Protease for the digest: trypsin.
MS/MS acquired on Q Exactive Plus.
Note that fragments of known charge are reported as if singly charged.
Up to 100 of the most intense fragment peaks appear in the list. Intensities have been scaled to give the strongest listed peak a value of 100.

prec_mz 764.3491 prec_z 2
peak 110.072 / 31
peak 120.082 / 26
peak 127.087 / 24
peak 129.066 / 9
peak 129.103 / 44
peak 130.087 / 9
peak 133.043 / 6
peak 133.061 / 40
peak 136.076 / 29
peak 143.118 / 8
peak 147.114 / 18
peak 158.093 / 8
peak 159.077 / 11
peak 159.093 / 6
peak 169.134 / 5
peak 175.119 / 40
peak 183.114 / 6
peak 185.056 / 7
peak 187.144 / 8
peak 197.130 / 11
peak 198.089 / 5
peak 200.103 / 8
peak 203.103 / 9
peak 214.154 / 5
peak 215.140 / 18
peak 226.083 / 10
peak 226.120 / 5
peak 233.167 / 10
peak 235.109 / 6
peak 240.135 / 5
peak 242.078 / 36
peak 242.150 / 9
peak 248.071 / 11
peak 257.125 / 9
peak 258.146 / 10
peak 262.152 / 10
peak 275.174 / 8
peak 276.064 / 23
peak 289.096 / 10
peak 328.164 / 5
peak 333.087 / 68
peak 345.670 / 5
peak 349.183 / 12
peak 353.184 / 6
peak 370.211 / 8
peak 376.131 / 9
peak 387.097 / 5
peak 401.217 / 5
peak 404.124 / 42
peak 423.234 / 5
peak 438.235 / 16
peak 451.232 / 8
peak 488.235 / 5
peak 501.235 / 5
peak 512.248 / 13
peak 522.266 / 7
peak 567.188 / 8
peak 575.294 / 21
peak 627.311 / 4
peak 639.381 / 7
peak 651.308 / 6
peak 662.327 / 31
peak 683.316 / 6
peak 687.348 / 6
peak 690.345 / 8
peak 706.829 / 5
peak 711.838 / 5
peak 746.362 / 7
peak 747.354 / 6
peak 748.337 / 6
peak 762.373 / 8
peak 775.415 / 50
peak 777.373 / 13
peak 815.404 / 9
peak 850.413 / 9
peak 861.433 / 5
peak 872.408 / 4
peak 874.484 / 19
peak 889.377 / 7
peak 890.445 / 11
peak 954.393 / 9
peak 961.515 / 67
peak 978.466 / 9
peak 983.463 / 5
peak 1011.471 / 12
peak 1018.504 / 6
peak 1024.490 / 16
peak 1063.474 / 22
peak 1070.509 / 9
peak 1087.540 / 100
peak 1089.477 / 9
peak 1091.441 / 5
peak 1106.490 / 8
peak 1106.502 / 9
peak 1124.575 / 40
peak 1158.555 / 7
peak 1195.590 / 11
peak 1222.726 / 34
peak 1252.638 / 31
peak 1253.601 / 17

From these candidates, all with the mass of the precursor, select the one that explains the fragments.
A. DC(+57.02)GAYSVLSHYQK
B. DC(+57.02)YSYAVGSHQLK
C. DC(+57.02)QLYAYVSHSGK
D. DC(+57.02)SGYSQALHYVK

Option: A; peptide: DC(+57.02)GAYSVLSHYQK. The b and y ion matches total 15 for A, 4 for B, 7 for C and 4 for D.

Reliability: 0.99
Fragment matches:
mz,ion
110.072,H immonium
129.103,y1-H2O
130.087,y1-NH3
133.043,C(cam) immonium
136.076,Y immonium
147.114,y1
248.071,a2
258.146,y2-NH3
275.174,y2
276.064,b2
289.096,int(C(+57.02)GA)
333.087,b3
376.131,a4
404.124,b4
438.235,y3
567.188,b5
575.294,y4
662.327,y5
706.829,y12 2+
775.415,y6
874.484,y7
961.515,y8
1124.575,y9
1252.638,y11